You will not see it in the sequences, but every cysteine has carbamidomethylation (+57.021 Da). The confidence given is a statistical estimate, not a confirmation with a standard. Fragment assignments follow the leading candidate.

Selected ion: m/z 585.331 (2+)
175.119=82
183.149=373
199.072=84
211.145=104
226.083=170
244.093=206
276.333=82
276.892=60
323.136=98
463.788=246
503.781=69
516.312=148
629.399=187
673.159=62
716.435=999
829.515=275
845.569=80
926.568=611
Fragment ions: 175.12 [y1 +R], 516.31 [y4 +EVL], 629.40 [y5 +L], 716.44 [y6 +S], 829.52 [y7 +L], 926.57 [y8 +P], 463.79 [y8++], 244.09 [b2 +EN], 226.08 [b2-H2O], 323.14 [b3-H2O], 183.15 [int(PL-CO)], 211.15 [int(PL)]
Rank 1: ENPLSLEVLR (firm)
Elemental formula: C51H88N14O17; Monoisotopic mass: 1168.6452 Da; Intensity explained: 89%; Backbone bonds with an ion: 6 of 9; Protein match: Dolichyl-diphosphooligosaccharide--protein glycosyltransferase 48 kDa subunit (RvY_09412-1, A0A1D1VER8); Residues: 189-198; Organism: Ramazzottius varieornatus; Measured neutral mass: 1168.647 Da

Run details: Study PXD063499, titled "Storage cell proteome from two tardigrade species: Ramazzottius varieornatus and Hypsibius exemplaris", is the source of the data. The study covers Ramazzottius varieornatus and Hypsibius exemplaris. Sample conditions: material: storage cells; treatment: starved 48 h. Digestion of the proteins employed trypsin. The instrument in this experiment was Orbitrap Exploris 480; ions were fragmented by HCD.